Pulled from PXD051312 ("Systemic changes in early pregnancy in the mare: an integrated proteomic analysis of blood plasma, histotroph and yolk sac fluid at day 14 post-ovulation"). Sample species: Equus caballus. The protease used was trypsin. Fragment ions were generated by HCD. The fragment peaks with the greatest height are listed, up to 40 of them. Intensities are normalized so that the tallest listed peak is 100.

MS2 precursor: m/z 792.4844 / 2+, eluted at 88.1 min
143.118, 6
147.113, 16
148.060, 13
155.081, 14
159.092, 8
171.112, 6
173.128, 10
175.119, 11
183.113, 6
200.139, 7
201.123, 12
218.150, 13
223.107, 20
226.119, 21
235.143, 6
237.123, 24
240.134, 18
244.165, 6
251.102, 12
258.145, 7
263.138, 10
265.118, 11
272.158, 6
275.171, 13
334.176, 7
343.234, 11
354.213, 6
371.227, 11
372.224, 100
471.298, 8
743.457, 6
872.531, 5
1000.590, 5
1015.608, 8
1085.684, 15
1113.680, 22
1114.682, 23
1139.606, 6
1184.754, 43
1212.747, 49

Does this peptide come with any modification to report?
No reportable modification.

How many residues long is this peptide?
15 residues long.

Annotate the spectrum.
y1+ +K at 147.113, y2+ +A at 218.150, y3+ +G at 275.171, y4+ +P at 372.224, y5+ +V at 471.298, y9+ at 1015.608, y10+ +V at 1114.682, b2+ +VT at 201.123, b3+ +G at 258.145, b4+ +L at 371.227, b8+ at 872.531, b9+ +Q at 1000.590, b10+ +L at 1113.680, b11+ +V at 1212.747, y2-H2O+ at 200.139, y4-H2O+ at 354.213, b2-H2O+ at 183.113, b3-H2O+ at 240.134, a2+ at 173.128, a4+ at 343.234, a10+ at 1085.684, a11+ at 1184.754, internal GL-CO at 143.118, internal PG at 155.081, internal GL at 171.112, internal PGA at 226.119, internal TGL at 272.158

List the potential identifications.
VTGLVVFRQLVPGAK
Estimated probability: 99%

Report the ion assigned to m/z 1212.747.
Peak m/z 1212.747 -> b11+: the first 11 residues (VTGLVVFRQLV), charge 1+.

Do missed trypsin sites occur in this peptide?
The chain stayed uncut after R8, which makes 1.

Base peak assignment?
That peak, m/z 372.224, is y4+: the last 4 residues (PGAK), charge 1+.